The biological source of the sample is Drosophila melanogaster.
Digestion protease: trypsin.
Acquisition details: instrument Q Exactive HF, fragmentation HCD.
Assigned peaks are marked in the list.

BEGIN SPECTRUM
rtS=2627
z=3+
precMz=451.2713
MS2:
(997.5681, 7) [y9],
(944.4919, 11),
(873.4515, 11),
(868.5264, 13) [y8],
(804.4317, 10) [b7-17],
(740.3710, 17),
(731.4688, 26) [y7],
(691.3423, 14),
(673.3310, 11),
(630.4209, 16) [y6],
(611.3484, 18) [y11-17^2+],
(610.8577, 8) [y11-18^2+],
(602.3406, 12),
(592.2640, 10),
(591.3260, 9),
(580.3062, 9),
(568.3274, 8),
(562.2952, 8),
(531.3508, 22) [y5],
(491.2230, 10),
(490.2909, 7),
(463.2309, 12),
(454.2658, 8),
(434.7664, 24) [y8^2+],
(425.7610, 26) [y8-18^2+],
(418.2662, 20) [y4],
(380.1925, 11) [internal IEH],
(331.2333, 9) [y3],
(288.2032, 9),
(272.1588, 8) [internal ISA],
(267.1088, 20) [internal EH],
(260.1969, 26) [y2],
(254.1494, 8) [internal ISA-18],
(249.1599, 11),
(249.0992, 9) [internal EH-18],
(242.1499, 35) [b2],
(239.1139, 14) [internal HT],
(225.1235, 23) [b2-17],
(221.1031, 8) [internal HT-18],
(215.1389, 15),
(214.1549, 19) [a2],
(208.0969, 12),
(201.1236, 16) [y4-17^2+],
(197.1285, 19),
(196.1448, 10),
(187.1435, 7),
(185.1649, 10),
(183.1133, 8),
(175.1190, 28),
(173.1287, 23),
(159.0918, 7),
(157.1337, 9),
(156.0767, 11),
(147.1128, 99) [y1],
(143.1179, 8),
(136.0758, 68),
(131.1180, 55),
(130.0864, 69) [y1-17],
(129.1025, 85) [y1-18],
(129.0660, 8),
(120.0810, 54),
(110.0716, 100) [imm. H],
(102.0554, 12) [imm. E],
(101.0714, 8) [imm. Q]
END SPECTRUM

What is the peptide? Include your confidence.
#1 LQIEHTVISAIK	confident

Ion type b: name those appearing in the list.
b2.

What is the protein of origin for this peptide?
RRP12-like protein (CG2691, Q9VYA7), residues 560 to 571; number of other genes with the same peptide: 1.

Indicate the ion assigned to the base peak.
Ion: imm. H. m/z: 110.0716. Corresponds to the immonium ion of histidine.

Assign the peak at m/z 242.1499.
m/z 242.1499 is assigned as b2, that is, the first 2 residues (LQ), charge 1+.